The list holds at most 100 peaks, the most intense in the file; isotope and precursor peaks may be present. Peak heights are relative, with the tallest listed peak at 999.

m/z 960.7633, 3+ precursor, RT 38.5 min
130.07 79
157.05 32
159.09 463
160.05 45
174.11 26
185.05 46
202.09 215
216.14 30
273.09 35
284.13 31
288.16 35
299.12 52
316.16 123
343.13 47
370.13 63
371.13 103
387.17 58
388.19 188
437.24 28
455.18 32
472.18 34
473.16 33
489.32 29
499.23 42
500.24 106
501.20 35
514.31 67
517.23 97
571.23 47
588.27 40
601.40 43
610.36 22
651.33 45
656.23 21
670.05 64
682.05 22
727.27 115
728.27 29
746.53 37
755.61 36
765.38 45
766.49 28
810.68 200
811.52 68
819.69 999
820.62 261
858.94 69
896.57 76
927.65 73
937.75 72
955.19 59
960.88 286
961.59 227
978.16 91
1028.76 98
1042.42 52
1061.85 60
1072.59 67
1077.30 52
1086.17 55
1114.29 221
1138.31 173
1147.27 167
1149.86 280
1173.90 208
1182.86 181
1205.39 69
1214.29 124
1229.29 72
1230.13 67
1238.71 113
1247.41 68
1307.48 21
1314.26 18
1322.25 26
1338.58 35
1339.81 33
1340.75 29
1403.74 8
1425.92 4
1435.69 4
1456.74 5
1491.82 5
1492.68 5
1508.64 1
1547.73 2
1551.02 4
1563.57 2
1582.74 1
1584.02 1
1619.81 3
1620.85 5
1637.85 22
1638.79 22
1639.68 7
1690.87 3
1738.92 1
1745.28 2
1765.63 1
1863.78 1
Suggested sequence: SNWEAGNTFTC[Dioxidation]SVLHEGLHNHHTEK
Match probability: 0.85
Molecular formula: C122H178N38O42S | Precursor mass error: -0.0 ppm | Backbone bonds with an ion: 13 of 24 | Precursor neutral mass: 2879.268 Da
Interpreted peaks:
ion	m/z
y1-NH3	130.07
immonium W	159.09
a2	174.11
b2-NH3	185.05
b2	202.09
b3-H2O	370.13
b3-NH3	371.13
b3	388.19
b4-H2O	499.23
b4-NH3	500.24
b4-NH3 13C	501.20
y4	514.31
b4	517.23
b5-NH3	571.23
b5	588.27
y10 2+	601.40
y5	651.33
y11 2+	670.05
y6	765.38
y6 13C	766.49
y14-H2O 2+	810.68
y14 2+	819.69
y16 2+	937.75
y18 2+	1061.85
y9	1072.59
y20-H2O 2+	1138.31
y20 2+	1147.27
y21-H2O 2+ or y21-NH3 2+	1173.90
y21 2+	1182.86
y22 2+	1247.41
y11	1338.58
y14	1637.85
y14 13C	1638.79

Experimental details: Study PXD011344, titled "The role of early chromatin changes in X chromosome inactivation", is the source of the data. Organism: Mus musculus. Recorded for this sample: strain: TX1072 female embryonic stem cell line or derived clone; material: embryonic stem cell nuclear extract; extract: anti-FLAG immunoprecipitation, on-bead digest. The enzyme used for digestion was trypsin. Fragmentation by HCD; spectra measured on Orbitrap Fusion. Low-resolution MS/MS; allow 0.5 m/z on fragment masses.